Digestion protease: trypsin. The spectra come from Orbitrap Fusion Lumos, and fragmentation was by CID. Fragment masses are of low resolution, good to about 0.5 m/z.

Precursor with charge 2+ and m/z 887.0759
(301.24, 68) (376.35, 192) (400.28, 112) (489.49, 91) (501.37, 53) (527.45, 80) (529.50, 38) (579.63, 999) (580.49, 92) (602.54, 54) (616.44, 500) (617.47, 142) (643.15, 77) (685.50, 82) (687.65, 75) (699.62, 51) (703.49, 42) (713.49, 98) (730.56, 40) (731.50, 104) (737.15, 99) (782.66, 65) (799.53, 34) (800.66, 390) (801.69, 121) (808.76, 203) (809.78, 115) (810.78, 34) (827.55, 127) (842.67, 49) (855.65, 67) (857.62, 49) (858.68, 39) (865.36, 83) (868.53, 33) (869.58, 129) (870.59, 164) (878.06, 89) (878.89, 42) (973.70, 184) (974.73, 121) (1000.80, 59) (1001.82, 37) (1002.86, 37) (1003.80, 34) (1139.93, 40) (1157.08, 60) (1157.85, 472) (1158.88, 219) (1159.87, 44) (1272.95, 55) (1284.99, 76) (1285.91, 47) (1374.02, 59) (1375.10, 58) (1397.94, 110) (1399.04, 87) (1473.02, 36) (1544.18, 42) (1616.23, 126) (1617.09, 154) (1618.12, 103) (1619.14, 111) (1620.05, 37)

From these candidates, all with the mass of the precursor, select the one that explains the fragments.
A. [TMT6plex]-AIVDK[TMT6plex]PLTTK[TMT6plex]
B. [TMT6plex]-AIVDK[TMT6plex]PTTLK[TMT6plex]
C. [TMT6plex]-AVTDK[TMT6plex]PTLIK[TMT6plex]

[TMT6plex]-AVTDK[TMT6plex]PTLIK[TMT6plex], candidate C. Counting the matched b and y ions gives 6 for A, 9 for B and 21 for C.

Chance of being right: 0.99
Fragment assignments:
b(1): 301.24
y(1): 376.35
b(2): 400.28
y(2): 489.49
b(3): 501.37
y(6)²⁺: 579.63
y(3): 602.54
b(4): 616.44
b(4) 13C: 617.47
y(4)-H2O: 685.50
y(8)²⁺: 687.65
y(4): 703.49
y(9)²⁺: 737.15
y(5)-H2O: 782.66
y(5): 800.66
y(5) 13C: 801.69
precursor-H2O²⁺: 878.06
b(5): 973.70
b(5) 13C: 974.73
y(6)-H2O: 1139.93
y(6): 1157.85
y(6) 13C: 1158.88
y(7): 1272.95
b(8): 1284.99
b(8) 13C: 1285.91
y(8): 1374.02
y(8) 13C: 1375.10
b(9): 1397.94
b(9) 13C: 1399.04
y(9): 1473.02